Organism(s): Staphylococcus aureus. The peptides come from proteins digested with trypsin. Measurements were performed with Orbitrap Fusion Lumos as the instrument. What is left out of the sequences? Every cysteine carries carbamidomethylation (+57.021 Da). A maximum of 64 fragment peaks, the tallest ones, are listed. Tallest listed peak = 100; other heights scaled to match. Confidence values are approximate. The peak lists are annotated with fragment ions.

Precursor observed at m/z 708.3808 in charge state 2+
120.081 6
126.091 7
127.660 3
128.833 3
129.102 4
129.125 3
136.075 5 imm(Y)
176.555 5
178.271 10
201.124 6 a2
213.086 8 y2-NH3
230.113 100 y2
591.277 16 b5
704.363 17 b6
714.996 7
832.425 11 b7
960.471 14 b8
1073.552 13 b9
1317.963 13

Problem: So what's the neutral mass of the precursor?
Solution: Take the m/z, subtract 1.00728, multiply what remains by 2, and you get 1414.747 Da.

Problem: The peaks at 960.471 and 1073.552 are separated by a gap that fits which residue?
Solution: Difference 113.081, in line with leucine or isoleucine (L/I) (residue mass 113.084).

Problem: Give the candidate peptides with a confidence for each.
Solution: DIYQALQQLIPN [99%]

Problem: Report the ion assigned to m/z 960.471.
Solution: The identity of the m/z 960.471 peak is b8: the first 8 residues (DIYQALQQ), charge 1+.